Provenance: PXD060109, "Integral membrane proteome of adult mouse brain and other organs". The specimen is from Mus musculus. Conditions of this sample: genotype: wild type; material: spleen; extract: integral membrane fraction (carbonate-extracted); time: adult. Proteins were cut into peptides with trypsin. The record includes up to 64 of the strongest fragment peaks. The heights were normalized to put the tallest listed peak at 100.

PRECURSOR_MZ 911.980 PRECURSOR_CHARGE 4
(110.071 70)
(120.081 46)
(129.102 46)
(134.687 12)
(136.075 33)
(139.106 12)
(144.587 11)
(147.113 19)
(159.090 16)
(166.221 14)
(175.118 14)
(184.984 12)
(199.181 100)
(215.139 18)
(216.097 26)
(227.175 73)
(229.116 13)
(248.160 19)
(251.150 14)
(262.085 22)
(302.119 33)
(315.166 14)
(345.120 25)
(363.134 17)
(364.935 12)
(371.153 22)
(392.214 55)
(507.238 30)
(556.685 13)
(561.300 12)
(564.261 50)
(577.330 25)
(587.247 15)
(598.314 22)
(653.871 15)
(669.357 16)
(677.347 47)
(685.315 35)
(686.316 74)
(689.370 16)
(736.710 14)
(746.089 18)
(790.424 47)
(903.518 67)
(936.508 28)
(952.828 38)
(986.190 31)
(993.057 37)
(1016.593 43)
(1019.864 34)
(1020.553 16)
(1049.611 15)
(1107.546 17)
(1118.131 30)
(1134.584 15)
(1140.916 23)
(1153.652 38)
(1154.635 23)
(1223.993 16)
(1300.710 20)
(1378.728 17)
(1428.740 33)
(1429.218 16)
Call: LLTNM[+15.9949]TVTNDYQHLLSGSVAGLFHLLLLGN[+0.9840]GSTK
How sure: near certain, 98%
Modifications: oxidation on M5 and deamidation on N30
Theoretical neutral mass: 3643.8920 Da
Intensity explained: 66%
Bond coverage: 17 of 33
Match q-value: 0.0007
Source protein: Armadillo repeat-containing protein 10 (Armc10, Q9D0L7)
Position in protein: 165-198
Explained peaks:
Imm-H	110.071
Imm-F	120.081
y1-H2O	129.102
Imm-Y	136.075
y1	147.113
a2	199.181
LT internal	215.139
TN internal	216.097
b2	227.175
y2	248.160
HL internal	251.150
NM[+15.9949] internal	262.085
VTN internal	315.166
TNM[+15.9949]-H2O internal	345.120
TNM[+15.9949] internal	363.134
y4	392.214
y5	507.238
y6	564.261
y11 2+	577.330
y7	677.347
y8	790.424
y9	903.518
y19 2+	936.508
y27 3+	952.828
y20 2+	993.057
y10	1016.593
y21 2+	1049.611
b21-H2O 2+	1107.546
y22 2+	1118.131
y11	1153.652
y12	1300.710
y27 2+	1428.740